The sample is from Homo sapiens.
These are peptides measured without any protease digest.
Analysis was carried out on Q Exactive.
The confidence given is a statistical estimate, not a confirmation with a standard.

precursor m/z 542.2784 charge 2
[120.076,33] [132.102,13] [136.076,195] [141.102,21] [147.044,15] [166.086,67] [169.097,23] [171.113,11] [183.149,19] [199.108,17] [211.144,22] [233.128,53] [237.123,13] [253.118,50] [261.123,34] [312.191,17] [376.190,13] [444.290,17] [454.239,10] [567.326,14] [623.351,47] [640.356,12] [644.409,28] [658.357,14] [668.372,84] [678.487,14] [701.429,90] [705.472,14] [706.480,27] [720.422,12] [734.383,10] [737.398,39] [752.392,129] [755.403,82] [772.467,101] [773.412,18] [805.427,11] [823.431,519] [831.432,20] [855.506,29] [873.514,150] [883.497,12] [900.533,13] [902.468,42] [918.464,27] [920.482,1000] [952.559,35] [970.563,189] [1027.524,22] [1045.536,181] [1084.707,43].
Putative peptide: YPAERLTSF
Confidence in the match: almost certain, 99%
Mods: none; Theoretical neutral mass: 1082.5397 Da; Precursor mass error: +2.4 ppm; Intensity explained: 64%; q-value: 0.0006; Source protein: Beta-crystallin A4 (CRYBA4, P53673); Position in protein: 86-94; Organism: Homo sapiens; Order not shown by the fragments: R5-T7
Annotated peaks: 136.076 (imm. Y), 141.102 (int(PA-28)), 166.086 (y1), 169.097 (int(PA)), 233.128 (a2), 253.118 (y2), 261.123 (b2), 454.239 (int(PAER)), 567.326 (int(PAERL)), 623.351 (y5), 668.372 (int(PAERLT)), 734.383 (y6-18), 752.392 (y6), 805.427 (y7-18), 823.431 (y7), 831.432 (b7), 902.468 (y8-18), 918.464 (b8), 920.482 (y8)
Another precursor seems to contribute: LPTAGTVGRVL [z=2] - 132.102 (y1), 211.144 (b2), 312.191 (b3), 444.290 (y4), 644.409 (y6), 701.429 (y7), 772.467 (y8), 873.514 (y9), 952.559 (b10), 970.563 (y10)